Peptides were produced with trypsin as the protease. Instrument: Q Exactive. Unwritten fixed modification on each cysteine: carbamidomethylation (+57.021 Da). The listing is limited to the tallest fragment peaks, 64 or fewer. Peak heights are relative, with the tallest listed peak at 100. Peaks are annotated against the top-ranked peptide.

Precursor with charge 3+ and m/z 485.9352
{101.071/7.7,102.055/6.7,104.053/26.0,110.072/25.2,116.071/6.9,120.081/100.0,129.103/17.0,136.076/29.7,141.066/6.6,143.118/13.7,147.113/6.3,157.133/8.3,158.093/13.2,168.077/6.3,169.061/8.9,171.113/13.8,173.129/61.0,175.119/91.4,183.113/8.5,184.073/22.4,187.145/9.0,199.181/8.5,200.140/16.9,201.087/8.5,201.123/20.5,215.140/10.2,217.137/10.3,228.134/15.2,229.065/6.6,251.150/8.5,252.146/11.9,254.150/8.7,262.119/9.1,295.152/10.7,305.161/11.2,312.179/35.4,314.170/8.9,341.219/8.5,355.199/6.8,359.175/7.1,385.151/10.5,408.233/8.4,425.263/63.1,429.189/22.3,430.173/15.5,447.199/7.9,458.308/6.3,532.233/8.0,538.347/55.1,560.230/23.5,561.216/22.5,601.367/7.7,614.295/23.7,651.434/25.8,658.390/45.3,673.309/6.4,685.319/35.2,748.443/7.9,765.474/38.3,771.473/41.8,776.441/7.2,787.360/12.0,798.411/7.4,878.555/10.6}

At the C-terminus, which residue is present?
Arginine, symbol R.

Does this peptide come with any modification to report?
No modification to report.

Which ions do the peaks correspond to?
a1 = 101.071 | imm(M) = 104.053 | imm(H) = 110.072 | imm(F) = 120.081 | a2 = 158.093 | b2-H2O = 168.077 | b2-NH3 = 169.061 | y1 = 175.119 | int. LN-CO = 200.140 | int. LN = 228.134 | int. IH = 251.150 | int. FN = 262.119 | y2-NH3 = 295.152 | a3 = 305.161 | y2 = 312.179 | int. LNL = 341.219 | int. NML = 359.175 | y3-NH3 = 408.233 | y3 = 425.263 | b4-H2O = 429.189 | b4-NH3 = 430.173 | b4 = 447.199 | y4 = 538.347 | b5-H2O = 560.230 | b5-NH3 = 561.216 | y5 = 651.434 | b6-H2O = 673.309 | y6-NH3 = 748.443 | y6 = 765.474 | b7-H2O = 787.360 | y7 = 878.555

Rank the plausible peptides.
QGFNMLNLLIHR
Confidence in the match: very high, 99%

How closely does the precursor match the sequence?
Theory gives m/z 485.9345; the error is then +1.5 ppm.

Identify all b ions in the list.
b4.

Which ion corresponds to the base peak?
That peak, m/z 120.081, is imm(F): the immonium ion of phenylalanine.